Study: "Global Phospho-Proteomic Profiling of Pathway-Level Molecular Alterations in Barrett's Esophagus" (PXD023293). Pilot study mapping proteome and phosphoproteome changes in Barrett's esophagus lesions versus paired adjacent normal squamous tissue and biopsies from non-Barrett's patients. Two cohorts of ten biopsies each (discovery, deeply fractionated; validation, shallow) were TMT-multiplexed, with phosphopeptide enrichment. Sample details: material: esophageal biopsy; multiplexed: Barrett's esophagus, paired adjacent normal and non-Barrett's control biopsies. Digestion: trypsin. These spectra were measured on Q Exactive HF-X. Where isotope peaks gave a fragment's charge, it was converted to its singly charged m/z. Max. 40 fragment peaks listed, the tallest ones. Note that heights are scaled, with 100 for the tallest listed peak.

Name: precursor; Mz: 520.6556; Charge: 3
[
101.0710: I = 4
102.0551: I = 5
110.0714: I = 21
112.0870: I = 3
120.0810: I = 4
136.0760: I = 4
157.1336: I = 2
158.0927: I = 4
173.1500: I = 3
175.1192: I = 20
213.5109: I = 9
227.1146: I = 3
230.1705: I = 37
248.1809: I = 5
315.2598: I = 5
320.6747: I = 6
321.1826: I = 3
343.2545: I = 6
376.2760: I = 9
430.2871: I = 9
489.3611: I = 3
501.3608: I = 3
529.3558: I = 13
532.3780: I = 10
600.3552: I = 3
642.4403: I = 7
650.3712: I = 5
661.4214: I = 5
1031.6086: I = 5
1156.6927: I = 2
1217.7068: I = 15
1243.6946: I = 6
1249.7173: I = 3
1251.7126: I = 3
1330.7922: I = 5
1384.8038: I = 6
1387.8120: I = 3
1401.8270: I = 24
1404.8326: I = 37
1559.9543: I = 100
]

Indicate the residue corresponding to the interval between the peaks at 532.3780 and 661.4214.
The separation is 129.0434, consistent with glutamate (E) at residue mass 129.0426.

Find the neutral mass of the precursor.
In daltons, 1558.945, from (m/z − 1.00728) × 3.

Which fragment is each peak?
ion	m/z
Q immonium	101.07
E immonium	102.06
R-17 immonium	112.09
y(1)-17	158.09
y(1)	175.12
tag ion	230.17
a(1)	315.26
b(1)	343.25
b(2)	430.29
a(3)	501.36
b(3)	529.36
y(2)	532.38
y(8)-18^2+	600.36
b(4)	642.44
y(3)	661.42
y(6)	1031.61
y(8)	1217.71
precursor	1559.95

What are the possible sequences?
{"(tmt)-LSVLQEEK(tmt)R": "strong", "(tmt)-ISVLQEEK(tmt)R": "very weak"}